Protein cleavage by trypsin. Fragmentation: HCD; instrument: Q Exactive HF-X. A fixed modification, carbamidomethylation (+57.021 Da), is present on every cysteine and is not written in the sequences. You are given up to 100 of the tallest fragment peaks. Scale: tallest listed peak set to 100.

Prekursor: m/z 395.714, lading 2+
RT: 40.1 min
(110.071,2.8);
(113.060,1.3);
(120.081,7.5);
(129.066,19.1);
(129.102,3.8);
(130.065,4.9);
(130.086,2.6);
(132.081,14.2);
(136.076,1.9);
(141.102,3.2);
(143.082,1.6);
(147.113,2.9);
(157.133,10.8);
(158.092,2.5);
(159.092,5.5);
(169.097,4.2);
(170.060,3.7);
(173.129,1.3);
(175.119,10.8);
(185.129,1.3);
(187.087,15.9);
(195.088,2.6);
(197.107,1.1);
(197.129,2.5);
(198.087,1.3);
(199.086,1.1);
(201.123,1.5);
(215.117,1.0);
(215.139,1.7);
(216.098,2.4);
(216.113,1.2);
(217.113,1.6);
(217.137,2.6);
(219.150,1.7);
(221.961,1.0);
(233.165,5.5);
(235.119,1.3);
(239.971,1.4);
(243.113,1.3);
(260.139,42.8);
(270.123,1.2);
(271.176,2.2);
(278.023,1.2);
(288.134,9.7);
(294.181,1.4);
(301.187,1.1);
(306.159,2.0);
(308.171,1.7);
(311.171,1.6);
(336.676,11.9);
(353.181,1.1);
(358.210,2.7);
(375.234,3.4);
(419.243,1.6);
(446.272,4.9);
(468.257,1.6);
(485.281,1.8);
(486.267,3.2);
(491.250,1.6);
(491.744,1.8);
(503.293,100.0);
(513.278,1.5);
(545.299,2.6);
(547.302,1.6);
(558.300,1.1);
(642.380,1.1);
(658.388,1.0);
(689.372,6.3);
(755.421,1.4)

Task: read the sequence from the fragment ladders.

For the precursor at m/z 395.714 in charge state 2+, the neutral mass is 789.413 Da.

In the y series, reading runs from the C-terminus and begins at water plus a proton (19.018):
y1 175.119: +156.101 = R
y3 375.234: +200.115 = a gap, perhaps L/I + S, or T + V
y4 446.272: +71.038 = A
y5 503.293: +57.021 = G
y6 689.372: +186.079 = W
From the final y ion to the full peptide (MH+): 101.05 = T

These steps get as far as TWGA[200.115]R, leaving the gaps open.

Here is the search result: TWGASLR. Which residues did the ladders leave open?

SL accounts for the 200.115 gap (calc. 200.116).
Its calculated mass is 789.413 Da, and the precursor gives 789.413.

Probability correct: 99%
Ions assigned: y5 = 503.293, a2 = 260.139, internal GA = 129.066, y6-NH3++ = 336.676, y1 = 175.119, b2 = 288.134, y6 = 689.372, imm W = 159.092, y4 = 446.272, y3 = 375.234, y5-NH3 = 486.267, y3-NH3 = 358.210, y1-NH3 = 158.092, internal GAS = 216.098, y2-NH3 = 271.176, y5-H2O = 485.281, internal SL = 201.123, internal SL-CO = 173.129, internal GAS-H2O = 198.087, b2-H2O = 270.123